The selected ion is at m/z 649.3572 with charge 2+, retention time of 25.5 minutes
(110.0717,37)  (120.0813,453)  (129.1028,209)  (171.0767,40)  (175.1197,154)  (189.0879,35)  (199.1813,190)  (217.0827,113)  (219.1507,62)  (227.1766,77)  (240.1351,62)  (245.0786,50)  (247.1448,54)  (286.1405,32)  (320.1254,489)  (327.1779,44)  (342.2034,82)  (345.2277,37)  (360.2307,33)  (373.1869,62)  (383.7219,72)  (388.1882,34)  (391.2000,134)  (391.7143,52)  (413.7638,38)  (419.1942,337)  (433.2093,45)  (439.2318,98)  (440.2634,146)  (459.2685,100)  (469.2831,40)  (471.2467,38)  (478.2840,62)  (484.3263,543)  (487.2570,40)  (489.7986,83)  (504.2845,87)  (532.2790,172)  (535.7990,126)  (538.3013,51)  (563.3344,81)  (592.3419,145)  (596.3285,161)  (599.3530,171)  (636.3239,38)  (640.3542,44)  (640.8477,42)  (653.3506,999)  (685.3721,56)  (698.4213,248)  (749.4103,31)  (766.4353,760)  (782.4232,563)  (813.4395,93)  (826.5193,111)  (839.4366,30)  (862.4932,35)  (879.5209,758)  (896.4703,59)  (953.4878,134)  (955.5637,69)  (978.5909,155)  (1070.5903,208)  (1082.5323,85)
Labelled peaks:
- 175.1197: y1
- 345.2277: y3
- 459.2685: y4
- 596.3285: y5
- 653.3506: y6
- 327.1779: y6++
- 766.4353: y7
- 383.7219: y7++
- 879.5209: y8
- 440.2634: y8++
- 978.5909: y9
- 489.7986: y9++
- 563.3344: y10++
- 320.1254: b3
- 419.1942: b4
- 532.2790: b5
- 839.4366: b8
- 953.4878: b9
- 636.3239: y6-NH3
- 749.4103: y7-NH3
- 862.4932: y8-NH3
- 391.2000: a4
- 504.2845: a5
- 640.3542: prec-H2O++
- 640.8477: prec-NH3++
- 199.1813: internal LI-CO
- 219.1507: internal FV-CO
- 227.1766: internal LI
- 247.1448: internal FV
- 360.2307: internal FVL
- 110.0717: Imm-H
- 120.0813: Imm-F
Call: GDFVLIGHNGIR - confident, 99%
Mods: none
Precursor error: +4.6 ppm
Share of listed intensity explained: 62%
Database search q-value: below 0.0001
Probable co-eluting peptide: TDEGNPFVTYR, 2+, precursor 649.81. Ions: b2 217.0827, y3 439.2318, y4 538.3013, y5 685.3721, y6 782.4232, y7 896.4703, y9 1082.5323

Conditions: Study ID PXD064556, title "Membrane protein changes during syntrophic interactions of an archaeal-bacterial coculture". The study covers Nitratidesulfovibrio vulgaris str. Hildenborough and Methanococcus maripaludis S2. Protein digestion was performed with trypsin. The spectra come from Orbitrap Exploris 480, and fragmentation was by HCD.